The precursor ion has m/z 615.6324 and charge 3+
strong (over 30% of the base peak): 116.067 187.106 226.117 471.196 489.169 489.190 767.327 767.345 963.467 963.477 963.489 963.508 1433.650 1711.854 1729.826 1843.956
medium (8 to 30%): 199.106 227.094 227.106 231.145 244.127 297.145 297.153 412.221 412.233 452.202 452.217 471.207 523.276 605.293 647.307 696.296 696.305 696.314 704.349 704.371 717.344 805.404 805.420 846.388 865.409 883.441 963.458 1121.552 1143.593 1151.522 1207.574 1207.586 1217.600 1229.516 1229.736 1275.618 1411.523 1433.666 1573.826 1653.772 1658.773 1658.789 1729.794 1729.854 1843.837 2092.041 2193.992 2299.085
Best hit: SPEKYVTSAPM[+15.9949]PEPQAP
How sure: 99%
Molecular formula: C81H125N19O28S; Theoretical neutral mass: 1843.8662 Da; Precursor mass error: +5.0 ppm; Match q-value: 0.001; Neutral mass: 1843.875 Da
Fragment annotation:
116.067 → y_1
187.106 → y_2
412.221 → y_4
605.293 → b_5
704.371 → b_6
805.404 → b_7
963.477 → b_9
1207.574 → b_11
1433.666 → b_13
717.344 → b_13^2
1658.773 → b_15
1729.826 → b_16
865.409 → b_16^2
297.153 → y_3-18
767.345 → y_7-18
1711.854 → b_16-18
452.217 → internal-PEPQ
471.196 → internal-PM[+15.9949]PE
696.305 → internal-PM[+15.9949]PEPQ

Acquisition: The biological source of the sample is Homo sapiens. Experimental condition: run type: fraction series; strain: IHW09093; material: HLA-homozygous B lymphoblastoid cells; medium: RPMI with 15% fetal bovine serum and sodium pyruvate; extract: HLA-DQ-bound peptides (SPVL3 antibody affinity eluate); fraction: RP-HPLC fraction 19. Sample preparation did not include digestion with a protease. The data come from TripleTOF 5600.